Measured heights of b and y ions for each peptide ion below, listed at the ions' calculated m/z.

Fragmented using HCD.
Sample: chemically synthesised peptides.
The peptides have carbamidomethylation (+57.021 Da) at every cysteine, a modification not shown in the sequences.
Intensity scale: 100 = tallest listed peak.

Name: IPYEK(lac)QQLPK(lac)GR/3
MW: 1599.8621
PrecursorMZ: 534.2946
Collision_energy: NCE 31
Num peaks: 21
175.119 17 y1+
211.144 4 b2+
232.140 2 y2+
265.158 16 y4++
321.700 1 y5++
352.187 4 b5++
374.207 2 b3+
416.216 15 b6++
432.257 7 y3+
480.245 8 b7++
503.250 4 b4+
529.309 100 y4+
549.817 1 y8++
614.338 1 y9++
642.393 6 y5+
703.366 9 b5+
770.452 2 y6+
831.425 9 b6+
898.510 1 y7+
959.483 10 b7+
1072.567 1 b8+

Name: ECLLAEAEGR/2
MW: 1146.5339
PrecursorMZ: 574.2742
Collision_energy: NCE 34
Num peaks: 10
175.119 31 y1+
232.140 16 y2+
290.081 34 b2+
361.183 5 y3+
403.165 14 b3+
432.220 26 y4+
561.263 34 y5+
632.300 100 y6+
745.384 69 y7+
858.468 46 y8+

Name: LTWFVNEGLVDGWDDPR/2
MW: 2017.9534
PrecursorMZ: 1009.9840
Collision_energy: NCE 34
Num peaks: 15
175.119 13 y1+
215.139 4 b2+
272.172 100 y2+
387.199 2 y3+
401.218 4 b3+
548.287 2 b4+
745.326 11 y6+
860.353 5 y7+
959.422 6 y8+
1072.506 2 y9+
1129.527 8 y10+
1258.570 3 y11+
1372.613 7 y12+
1471.681 5 y13+
1618.750 2 y14+